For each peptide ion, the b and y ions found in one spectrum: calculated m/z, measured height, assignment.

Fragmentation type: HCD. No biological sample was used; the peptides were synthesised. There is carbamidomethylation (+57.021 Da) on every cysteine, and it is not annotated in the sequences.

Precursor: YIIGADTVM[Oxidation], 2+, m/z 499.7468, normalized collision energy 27
166.053: 999 = y1
277.155: 273 = b2
722.339: 146 = y7
265.122: 132 = y2
734.372: 59 = b7
633.324: 42 = b6
609.255: 40 = y6
481.196: 39 = y4
366.169: 31 = y3
833.440: 31 = b8
390.239: 31 = b3
518.297: 28 = b5
447.260: 22 = b4

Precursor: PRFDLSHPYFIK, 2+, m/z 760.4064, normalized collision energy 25
687.354: 999 = b11++
630.812: 975 = b10++
853.432: 611 = b7
667.381: 468 = y5
557.277: 350 = b9++
516.257: 196 = b4
407.265: 189 = y3
1113.548: 139 = b9
260.197: 128 = y2
1004.556: 125 = y8
427.219: 106 = b7++
147.113: 97 = y1
716.373: 93 = b6
1260.616: 84 = b10
254.161: 73 = b2
570.329: 57 = y4
1266.652: 56 = y10

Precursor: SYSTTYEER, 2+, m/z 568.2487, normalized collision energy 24
885.395: 999 = y7
251.103: 410 = b2
798.363: 227 = y6
697.315: 213 = y5
596.267: 170 = y4
338.135: 94 = b3
433.204: 55 = y3
304.162: 44 = y2
443.201: 28 = y7++
524.733: 21 = y8++
175.119: 19 = y1
540.230: 10 = b5
439.182: 7 = b4
349.161: 6 = y5++
399.685: 6 = y6++
1048.458: 5 = y8
703.293: 1 = b6
832.336: 1 = b7

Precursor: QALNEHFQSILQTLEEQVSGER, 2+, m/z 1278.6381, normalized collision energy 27
1388.702: 999 = y12
1588.818: 752 = y14
1147.559: 688 = y10
1275.618: 584 = y11
1863.945: 573 = y16
1179.090: 553 = y20++
1001.005: 542 = y17++
1716.876: 473 = y15
840.400: 463 = b7
1122.548: 438 = y19++
693.331: 426 = b6
675.342: 416 = y6
933.427: 393 = y8
448.215: 370 = y4
1281.659: 336 = b11
804.385: 320 = y7
968.458: 317 = b8
1168.575: 278 = b10
1409.717: 272 = b12
361.183: 270 = y3
175.119: 253 = y1
1501.786: 223 = y13
1046.511: 215 = y9
547.283: 195 = y5
1881.934: 179 = b16

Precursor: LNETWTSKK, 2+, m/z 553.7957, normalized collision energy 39
147.113: 999 = y1
228.134: 430 = b2
750.414: 381 = y6
649.367: 326 = y5
362.240: 291 = y3
463.287: 278 = y4
993.500: 271 = y8
879.457: 210 = y7
275.208: 202 = y2
497.254: 145 = y8++

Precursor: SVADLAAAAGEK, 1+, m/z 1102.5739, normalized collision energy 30
475.251: 999 = y5
546.288: 893 = y6
404.214: 749 = y4
617.325: 509 = y7
730.409: 471 = y8
628.330: 429 = b7
699.367: 353 = b8
373.172: 336 = b4
557.293: 312 = b6
333.177: 302 = y3
486.256: 245 = b5
916.473: 220 = y10
770.404: 149 = b9
845.436: 134 = y9
187.108: 115 = b2
827.426: 90 = b10
258.145: 85 = b3
147.113: 61 = y1
956.468: 61 = b11
276.155: 60 = y2

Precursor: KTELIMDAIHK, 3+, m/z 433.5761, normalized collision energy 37
284.172: 999 = y2
472.277: 455 = b4
583.320: 414 = y5
147.113: 305 = y1
714.360: 254 = y6
585.361: 231 = b5
468.293: 219 = y4
359.193: 179 = b3
397.256: 147 = y3
230.150: 125 = b2
827.444: 32 = y7
234.650: 21 = y4++

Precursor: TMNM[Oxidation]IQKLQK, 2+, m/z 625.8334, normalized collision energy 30
509.789: 999 = y8++
147.113: 665 = y1
1018.571: 660 = y8
757.493: 469 = y6
233.095: 430 = b2
644.409: 424 = y5
575.310: 391 = y9++
494.174: 377 = b4
347.138: 290 = b3
516.350: 284 = y4
275.171: 281 = y2
388.255: 259 = y3
904.528: 226 = y7
1104.554: 172 = b9
452.768: 72 = y7++
607.258: 57 = b5
863.411: 54 = b7

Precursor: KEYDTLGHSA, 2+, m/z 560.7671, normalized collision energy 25
472.727: 999 = b8++
516.243: 980 = b9++
992.432: 666 = y9
863.389: 657 = y8
807.388: 320 = b7
585.299: 260 = y6
536.235: 244 = b4
177.087: 212 = y2
371.167: 210 = y4
944.447: 192 = b8
700.326: 169 = y7
314.146: 140 = y3
750.367: 134 = b6
421.208: 97 = b3
484.251: 91 = y5
258.145: 87 = b2
637.283: 48 = b5

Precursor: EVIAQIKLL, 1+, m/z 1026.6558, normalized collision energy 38
229.118: 999 = b2
342.202: 634 = b3
413.239: 341 = b4
373.281: 134 = y3
541.298: 107 = b5
245.186: 37 = y2
895.561: 36 = b8
654.382: 35 = b6

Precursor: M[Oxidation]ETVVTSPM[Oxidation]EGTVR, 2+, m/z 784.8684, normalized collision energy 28
993.467: 999 = y9
1092.535: 706 = y10
892.419: 467 = y8
805.387: 458 = y7
277.085: 457 = b2
378.133: 320 = b3
477.201: 281 = b4
1191.604: 222 = y11
576.270: 215 = b5
1292.651: 164 = y12
677.317: 62 = b6
432.257: 56 = y4
175.119: 34 = y1
764.349: 33 = b7
546.771: 22 = y10++
274.187: 16 = y2
561.299: 14 = y5
708.334: 13 = y6
375.235: 6 = y3
403.197: 5 = y7++
646.829: 5 = y12++
1421.694: 4 = y13
596.306: 4 = y11++
497.237: 3 = y9++

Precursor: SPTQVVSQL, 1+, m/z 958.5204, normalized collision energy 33
414.198: 999 = b4
513.267: 965 = b5
612.335: 236 = b6
185.092: 154 = b2
286.140: 97 = b3
347.193: 51 = y3
699.367: 38 = b7
260.160: 32 = y2
827.426: 25 = b8
446.261: 18 = y4

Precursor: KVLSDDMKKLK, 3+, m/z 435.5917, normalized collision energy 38
147.113: 999 = y1
388.292: 696 = y3
964.513: 645 = y8
260.197: 617 = y2
516.387: 609 = y4
762.454: 261 = y6
482.760: 236 = y8++
324.217: 225 = y5++
647.427: 221 = y5
877.481: 159 = y7
381.731: 150 = y6++
539.302: 134 = y9++
228.171: 111 = b2
658.341: 97 = b6
1077.597: 84 = y9
543.314: 73 = b5

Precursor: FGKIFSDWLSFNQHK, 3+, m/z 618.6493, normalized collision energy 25
760.374: 999 = y6
761.378: 646 = y12++
981.483: 341 = b8
380.690: 271 = y6++
795.404: 262 = b7
673.342: 238 = y5
704.836: 227 = y11++
491.245: 190 = b8++
873.458: 190 = y7
530.272: 154 = y8++
526.273: 143 = y4
437.233: 139 = y7++
446.276: 135 = b4
854.418: 114 = b14++
333.192: 107 = b3
547.787: 88 = b9++
147.113: 84 = y1
631.302: 82 = y10++
591.303: 81 = b10++
853.936: 71 = y14++
284.172: 65 = y2
1094.567: 60 = b9
337.174: 55 = y5++
825.425: 50 = y13++
593.345: 50 = b5
587.786: 29 = y9++
398.205: 29 = b7++
680.377: 29 = b6
205.097: 27 = b2
412.230: 24 = y3
1059.537: 19 = y8
1181.599: 16 = b10
263.640: 16 = y4++
721.859: 14 = b12++
785.888: 12 = b13++
1261.596: 9 = y10